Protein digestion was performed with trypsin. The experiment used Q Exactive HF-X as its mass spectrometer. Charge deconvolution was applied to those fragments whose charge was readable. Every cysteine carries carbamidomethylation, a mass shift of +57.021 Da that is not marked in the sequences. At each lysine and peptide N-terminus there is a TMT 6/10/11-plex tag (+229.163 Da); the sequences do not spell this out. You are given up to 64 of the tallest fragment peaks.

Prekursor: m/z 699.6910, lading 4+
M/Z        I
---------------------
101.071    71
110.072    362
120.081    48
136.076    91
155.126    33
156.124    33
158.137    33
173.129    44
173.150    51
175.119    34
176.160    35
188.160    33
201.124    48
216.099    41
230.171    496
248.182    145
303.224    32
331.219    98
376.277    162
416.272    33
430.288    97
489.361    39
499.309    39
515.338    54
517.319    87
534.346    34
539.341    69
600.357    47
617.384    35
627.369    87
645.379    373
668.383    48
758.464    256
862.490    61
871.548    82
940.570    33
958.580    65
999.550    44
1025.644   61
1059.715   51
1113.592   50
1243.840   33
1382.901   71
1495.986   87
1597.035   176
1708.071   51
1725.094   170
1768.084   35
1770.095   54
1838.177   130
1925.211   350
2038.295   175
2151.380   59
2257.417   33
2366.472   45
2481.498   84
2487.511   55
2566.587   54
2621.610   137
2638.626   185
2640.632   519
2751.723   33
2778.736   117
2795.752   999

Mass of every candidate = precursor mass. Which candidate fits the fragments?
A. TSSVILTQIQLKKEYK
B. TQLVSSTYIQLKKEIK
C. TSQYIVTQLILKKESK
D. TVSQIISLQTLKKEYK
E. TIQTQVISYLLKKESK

The answer is D. Compare the matched b and y ions: 8 for A, 5 for B, 2 for C, 21 for D and 2 for E.

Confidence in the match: 99%
Annotated peaks: 2795.752 (precursor+), 230.171 (whole tag), 645.379 (b4+), 1925.211 (y10+), 758.464 (b5+), 1597.035 (y7+), 2038.295 (y11+), 1725.094 (y8+), 376.277 (y1+), 1838.177 (y9+), 331.219 (b1+), 430.288 (b2+), 136.076 (immonium Y), 627.369 (b4-H2O+), 1495.986 (y6+), 517.319 (b3+), 871.548 (b6+), 101.071 (immonium Q), 1382.901 (y5+), 539.341 (y2+), 958.580 (b7+), 1025.644 (y4+), 2151.380 (y12+), 1708.071 (y8-NH3+), 668.383 (y3+), 201.124 (IS internal), 2366.472 (y14+), 173.129 (IS-CO internal), 216.099 (SQ internal), 499.309 (b3-H2O+), 617.384 (a4+), 2257.417 (b14+), 940.570 (b7-H2O+), 303.224 (a1+)